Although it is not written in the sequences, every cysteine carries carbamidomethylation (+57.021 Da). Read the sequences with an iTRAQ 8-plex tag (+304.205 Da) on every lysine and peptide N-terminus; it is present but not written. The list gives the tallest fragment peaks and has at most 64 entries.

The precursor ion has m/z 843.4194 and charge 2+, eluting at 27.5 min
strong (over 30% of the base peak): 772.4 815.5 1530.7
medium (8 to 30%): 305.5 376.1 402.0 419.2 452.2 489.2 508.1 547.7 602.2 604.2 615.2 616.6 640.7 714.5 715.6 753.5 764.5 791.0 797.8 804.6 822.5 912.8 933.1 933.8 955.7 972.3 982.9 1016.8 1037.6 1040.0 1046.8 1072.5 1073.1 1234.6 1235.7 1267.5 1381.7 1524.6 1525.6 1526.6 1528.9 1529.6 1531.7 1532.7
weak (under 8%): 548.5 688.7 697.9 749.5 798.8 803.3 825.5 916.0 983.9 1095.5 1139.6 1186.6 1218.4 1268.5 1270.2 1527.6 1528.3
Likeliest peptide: FYVYCTEPFR (90%)
Mass error: +1.0 ppm; Protein match: Endoplasmic reticulum transmembrane helix translocase (SPF1, P39986); Organism: Saccharomyces cerevisiae; Observed mass: 1684.824 Da; Residues whose order the peaks leave open: Y4-C5, T6-E7, P8-R10
What each peak is:
1267.5 b7
1234.6 y9
714.5 b3
419.2 y3
1235.7 y9 M+1
972.3 y7
1037.6 b5
452.2 b1
615.2 b2
1268.5 b7 M+1

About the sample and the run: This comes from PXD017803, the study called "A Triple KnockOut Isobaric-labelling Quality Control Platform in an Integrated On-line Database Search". Biological source: Saccharomyces cerevisiae. The peptides come from proteins digested with trypsin. The fragmentation method was CID. Fragment tolerance: 0.5 m/z.